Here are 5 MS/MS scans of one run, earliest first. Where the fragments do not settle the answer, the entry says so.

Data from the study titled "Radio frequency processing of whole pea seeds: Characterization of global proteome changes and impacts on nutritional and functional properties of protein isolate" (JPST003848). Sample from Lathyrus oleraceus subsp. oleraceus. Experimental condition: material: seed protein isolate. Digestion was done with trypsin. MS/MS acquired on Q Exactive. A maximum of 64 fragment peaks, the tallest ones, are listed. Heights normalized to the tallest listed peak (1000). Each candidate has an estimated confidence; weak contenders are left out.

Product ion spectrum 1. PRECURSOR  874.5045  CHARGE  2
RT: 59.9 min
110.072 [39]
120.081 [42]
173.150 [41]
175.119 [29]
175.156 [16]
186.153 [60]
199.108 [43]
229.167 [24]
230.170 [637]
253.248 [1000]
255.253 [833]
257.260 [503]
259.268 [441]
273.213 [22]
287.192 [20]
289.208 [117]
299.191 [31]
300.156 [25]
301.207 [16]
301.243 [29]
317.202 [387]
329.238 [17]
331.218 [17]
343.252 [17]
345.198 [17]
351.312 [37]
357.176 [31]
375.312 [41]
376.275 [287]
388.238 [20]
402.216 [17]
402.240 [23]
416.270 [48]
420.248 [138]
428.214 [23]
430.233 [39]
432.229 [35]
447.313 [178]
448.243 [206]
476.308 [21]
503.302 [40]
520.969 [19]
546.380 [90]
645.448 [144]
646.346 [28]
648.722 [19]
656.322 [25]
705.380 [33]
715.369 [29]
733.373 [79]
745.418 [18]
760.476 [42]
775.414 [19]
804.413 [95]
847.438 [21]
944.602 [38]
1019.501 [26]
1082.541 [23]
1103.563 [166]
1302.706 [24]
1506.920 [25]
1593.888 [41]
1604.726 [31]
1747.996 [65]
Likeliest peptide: [TMT6plex]-SMPTSAALDVVAK[TMT6plex], firm
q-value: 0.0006
Peak assignments: tag ion at 230.17; a1 at 289.21; int(ALD) at 300.16; b1 at 317.20; int(PTSA) at 357.18; y1 at 376.28; a2 at 420.25; int(PTSAA) at 428.21; b2-H2O at 430.23; y2 at 447.31; b2 at 448.24; y3 at 546.38; y4 at 645.45; b4 at 646.35; a5 at 705.38; b5-H2O at 715.37; b5 at 733.37; y5 at 760.48; b6 at 804.41; y7 at 944.60; b9 at 1103.56; prec at 1748.00

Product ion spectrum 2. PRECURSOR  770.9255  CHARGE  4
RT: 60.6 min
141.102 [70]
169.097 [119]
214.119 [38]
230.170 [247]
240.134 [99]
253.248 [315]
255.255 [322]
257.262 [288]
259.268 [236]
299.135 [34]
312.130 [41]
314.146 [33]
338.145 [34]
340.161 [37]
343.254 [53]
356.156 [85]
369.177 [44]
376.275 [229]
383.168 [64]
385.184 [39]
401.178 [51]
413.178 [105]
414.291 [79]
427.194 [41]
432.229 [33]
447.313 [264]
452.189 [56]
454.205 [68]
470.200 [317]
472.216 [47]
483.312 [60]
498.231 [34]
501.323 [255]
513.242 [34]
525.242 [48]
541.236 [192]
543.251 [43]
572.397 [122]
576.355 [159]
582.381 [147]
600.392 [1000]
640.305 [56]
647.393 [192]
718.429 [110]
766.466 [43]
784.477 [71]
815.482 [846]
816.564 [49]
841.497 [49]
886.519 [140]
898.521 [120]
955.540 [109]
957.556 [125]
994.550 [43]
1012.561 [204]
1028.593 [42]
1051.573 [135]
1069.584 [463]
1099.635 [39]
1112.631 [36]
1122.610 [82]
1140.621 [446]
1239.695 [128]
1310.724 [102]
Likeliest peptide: [TMT6plex]-LASVPSGGGGGAVALSAASGGGAAAAAPAAEAK[TMT6plex], firm
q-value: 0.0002
Protein match: Uncharacterized protein (KIW84_057178, A0A9D5AMG1)
Peak assignments: int(AP-CO) at 141.10; int(AP) at 169.10; int(AAA) at 214.12; tag ion at 230.17; int(AAP) at 240.13; int(PSGG) at 299.14; b1 at 343.25; int(PSGGG) at 356.16; int(PAAE) at 369.18; y1 at 376.28; int(PSGGGG) at 413.18; b2 at 414.29; y2 at 447.31; b3-H2O at 483.31; b3 at 501.32; a4 at 572.40; y3 at 576.36; b4-H2O at 582.38; b4 at 600.39; y4 at 647.39; y5 at 718.43; b6-H2O at 766.47; b6 at 784.48; y6 at 815.48; b7 at 841.50; y7 at 886.52; b8 at 898.52; b9 at 955.54; y8 at 957.56; b10-H2O at 994.55; b10 at 1012.56; y9 at 1028.59; b11-H2O at 1051.57; b11 at 1069.58; y10 at 1099.64; a12 at 1112.63; b12-H2O at 1122.61; b12 at 1140.62; b13 at 1239.70; b14 at 1310.72

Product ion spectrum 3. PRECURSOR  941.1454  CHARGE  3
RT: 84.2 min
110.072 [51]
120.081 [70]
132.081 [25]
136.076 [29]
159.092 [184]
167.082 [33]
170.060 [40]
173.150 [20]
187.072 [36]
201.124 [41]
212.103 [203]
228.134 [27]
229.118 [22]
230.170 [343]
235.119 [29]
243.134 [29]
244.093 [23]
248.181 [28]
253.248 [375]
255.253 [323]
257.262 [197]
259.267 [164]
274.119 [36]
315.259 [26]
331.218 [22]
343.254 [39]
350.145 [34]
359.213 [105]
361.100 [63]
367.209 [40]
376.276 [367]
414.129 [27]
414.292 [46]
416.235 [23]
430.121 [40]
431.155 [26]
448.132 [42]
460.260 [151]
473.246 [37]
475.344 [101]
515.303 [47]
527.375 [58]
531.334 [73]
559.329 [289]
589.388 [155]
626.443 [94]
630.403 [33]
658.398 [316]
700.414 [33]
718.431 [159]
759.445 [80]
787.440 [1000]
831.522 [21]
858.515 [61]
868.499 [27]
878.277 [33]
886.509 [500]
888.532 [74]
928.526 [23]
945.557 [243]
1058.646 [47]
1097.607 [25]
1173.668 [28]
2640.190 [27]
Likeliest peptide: [+229.1629]-ETVVEVPNC[+45.9877]SWEDIGGLENVK[+229.1629], good
Peak assignments: W immonium at 159.09; int(TV) at 201.12; int(PN) at 212.10; int(IGG) at 228.13; int(VE) at 229.12; tag ion at 230.17; int(LE) at 243.13; int(EN) at 244.09; int(SW) at 274.12; a1 at 331.22; b1 at 359.21; int(PNC[+45.9877]) at 361.10; y1 at 376.28; int(WED) at 431.16; int(PNC[+45.9877]S) at 448.13; b2 at 460.26; y2 at 475.34; a3 at 531.33; b3 at 559.33; y3 at 589.39; a4 at 630.40; b4 at 658.40; y4-H2O at 700.41; y4 at 718.43; a5 at 759.45; b5 at 787.44; y5 at 831.52; a6 at 858.52; b6-H2O at 868.50; b6 at 886.51; y6 at 888.53; y7-NH3 at 928.53; y7 at 945.56; y8 at 1058.65; b8 at 1097.61; y9 at 1173.67

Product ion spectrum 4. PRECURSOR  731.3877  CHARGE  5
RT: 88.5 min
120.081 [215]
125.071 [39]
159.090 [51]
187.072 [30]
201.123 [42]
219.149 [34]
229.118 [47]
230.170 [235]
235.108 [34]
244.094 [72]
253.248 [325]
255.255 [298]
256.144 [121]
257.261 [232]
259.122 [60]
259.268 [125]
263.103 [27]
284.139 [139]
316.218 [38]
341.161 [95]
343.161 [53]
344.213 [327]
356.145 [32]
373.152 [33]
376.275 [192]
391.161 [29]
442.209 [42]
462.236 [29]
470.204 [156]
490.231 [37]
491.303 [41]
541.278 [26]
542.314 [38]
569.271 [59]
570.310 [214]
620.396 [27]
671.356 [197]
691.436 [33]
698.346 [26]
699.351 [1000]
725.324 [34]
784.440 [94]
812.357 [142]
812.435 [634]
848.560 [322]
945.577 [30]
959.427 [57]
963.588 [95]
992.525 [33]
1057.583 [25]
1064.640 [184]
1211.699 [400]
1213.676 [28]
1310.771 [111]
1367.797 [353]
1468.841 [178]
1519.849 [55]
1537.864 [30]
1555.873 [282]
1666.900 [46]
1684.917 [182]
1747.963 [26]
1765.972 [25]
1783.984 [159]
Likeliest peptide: [TMT6plex]-NPEEIPWGEVGADFVVESTGVFTDK[TMT6plex]DK[TMT6plex], firm
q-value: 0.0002
Peak assignments: F immonium at 120.08; W immonium at 159.09; int(GE) at 187.07; int(EV-CO) at 201.12; int(EV) at 229.12; tag ion at 230.17; int(DF-CO) at 235.11; int(GAD) at 244.09; int(PW-CO) at 256.14; int(DF) at 263.10; int(PW) at 284.14; a1 at 316.22; int(PWG) at 341.16; int(GEVG) at 343.16; b1 at 344.21; int(PEE) at 356.15; int(WGE) at 373.15; y1 at 376.28; int(GADF) at 391.16; int(PWGE) at 470.20; y2 at 491.30; a3 at 542.31; int(PWGEV) at 569.27; b3 at 570.31; a4 at 671.36; b4 at 699.35; a5 at 784.44; b5 at 812.44; y3 at 848.56; y4-H2O at 945.58; y4 at 963.59; y5 at 1064.64; y6 at 1211.70; y7 at 1310.77; y8 at 1367.80; y9 at 1468.84; y10-H2O at 1537.86; y10 at 1555.87; y11-H2O at 1666.90; y11 at 1684.92; y12-H2O at 1765.97; y12 at 1783.98

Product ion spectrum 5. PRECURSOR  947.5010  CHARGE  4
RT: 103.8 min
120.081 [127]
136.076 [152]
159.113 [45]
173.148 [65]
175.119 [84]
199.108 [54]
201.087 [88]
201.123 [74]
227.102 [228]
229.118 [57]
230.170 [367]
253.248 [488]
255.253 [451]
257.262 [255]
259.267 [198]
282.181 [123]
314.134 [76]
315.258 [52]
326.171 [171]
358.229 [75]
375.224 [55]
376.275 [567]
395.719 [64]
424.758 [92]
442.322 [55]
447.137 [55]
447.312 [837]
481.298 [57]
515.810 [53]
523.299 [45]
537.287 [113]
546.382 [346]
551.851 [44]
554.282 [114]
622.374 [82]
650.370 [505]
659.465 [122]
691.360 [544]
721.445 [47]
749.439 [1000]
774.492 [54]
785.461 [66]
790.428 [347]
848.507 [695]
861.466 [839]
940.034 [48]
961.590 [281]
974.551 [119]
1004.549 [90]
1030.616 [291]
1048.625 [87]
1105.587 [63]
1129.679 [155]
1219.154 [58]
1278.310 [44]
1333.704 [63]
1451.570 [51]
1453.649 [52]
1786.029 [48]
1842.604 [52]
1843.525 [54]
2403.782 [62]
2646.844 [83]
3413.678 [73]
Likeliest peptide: [TMT6plex]-QAFDVAIAELDSLNEESYK[TMT6plex]DSTLIM[Oxidation]QLLR, tentative
Peak assignments: F immonium at 120.08; Y immonium at 136.08; y1 at 175.12; tag ion at 230.17; b1 at 358.23; b4 at 691.36; b5 at 790.43; b6 at 861.47; b7 at 974.55